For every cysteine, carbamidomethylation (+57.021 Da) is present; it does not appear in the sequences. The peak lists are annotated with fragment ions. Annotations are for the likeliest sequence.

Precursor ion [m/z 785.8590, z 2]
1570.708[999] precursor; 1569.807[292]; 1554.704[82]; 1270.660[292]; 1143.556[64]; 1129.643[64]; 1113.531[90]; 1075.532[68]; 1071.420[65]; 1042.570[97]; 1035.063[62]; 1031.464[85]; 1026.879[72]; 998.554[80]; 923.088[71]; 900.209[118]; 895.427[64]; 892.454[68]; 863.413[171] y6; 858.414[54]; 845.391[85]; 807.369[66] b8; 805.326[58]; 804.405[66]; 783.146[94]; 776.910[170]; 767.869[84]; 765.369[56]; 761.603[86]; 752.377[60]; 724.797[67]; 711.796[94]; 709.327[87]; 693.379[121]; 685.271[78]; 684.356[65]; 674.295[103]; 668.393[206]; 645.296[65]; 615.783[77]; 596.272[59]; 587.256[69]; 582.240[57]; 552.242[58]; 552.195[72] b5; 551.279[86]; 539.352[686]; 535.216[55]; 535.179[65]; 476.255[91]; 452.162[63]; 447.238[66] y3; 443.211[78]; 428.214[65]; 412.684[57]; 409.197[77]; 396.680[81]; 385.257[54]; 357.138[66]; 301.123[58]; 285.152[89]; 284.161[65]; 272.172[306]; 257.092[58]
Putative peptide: (+26)-HGTDDGVVWMNWK
Estimated confidence: 30%
Also possible: other, probability 70%
Neutral mass: 1569.703 Da

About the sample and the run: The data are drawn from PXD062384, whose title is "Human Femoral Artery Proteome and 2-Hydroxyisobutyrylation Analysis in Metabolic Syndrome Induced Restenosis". Organism of origin: Homo sapiens. Proteolytic enzyme: trypsin. Instrument = timsTOF Pro. The software merged each recognised isotope cluster into one peak at charge 1.